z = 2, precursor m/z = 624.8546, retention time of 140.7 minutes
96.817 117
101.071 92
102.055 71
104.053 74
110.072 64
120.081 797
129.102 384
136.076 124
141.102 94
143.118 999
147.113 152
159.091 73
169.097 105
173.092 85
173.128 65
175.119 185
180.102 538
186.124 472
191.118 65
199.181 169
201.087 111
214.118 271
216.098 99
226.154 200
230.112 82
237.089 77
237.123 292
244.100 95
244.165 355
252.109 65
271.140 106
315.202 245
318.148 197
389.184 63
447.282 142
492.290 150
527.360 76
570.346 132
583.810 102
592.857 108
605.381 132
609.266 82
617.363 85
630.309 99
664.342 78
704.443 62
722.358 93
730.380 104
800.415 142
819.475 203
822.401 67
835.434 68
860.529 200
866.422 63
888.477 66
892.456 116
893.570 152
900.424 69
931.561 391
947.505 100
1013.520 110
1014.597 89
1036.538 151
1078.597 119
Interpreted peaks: y1 +K at 147.113, y2 +P at 244.165, y3 +A at 315.202, y5 +LV at 527.360, y8 +GYI at 860.529, y9 +A at 931.561, y10 +M(+15.99) at 1078.597, b2 +(+57.02)-LM(+15.99) at 318.148, b3 +A at 389.184, b5 +GY at 609.266, b6 +I at 722.358, b7 +L at 835.434, y1-H2O at 129.102, y2-H2O at 226.154, y10-CH4SO at 1014.597, a1 at 143.118, precursor-CH4SO(2+) at 592.857, immonium M at 104.053, immonium Y at 136.076
Matches:
- (+57.02)-LM(+15.99)AGYILVAPK | 85%
Modifications: carbamidomethylation on the N-terminus and oxidation on M2 | Share of listed intensity explained: 38% | Cleavages seen: 9 of 10 | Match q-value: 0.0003

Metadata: Recorded for this sample: organism: Synechococcus; treatment: uninfected. Digestion of the proteins employed trypsin. Fragment spectra were generated by HCD and measured on Q Exactive.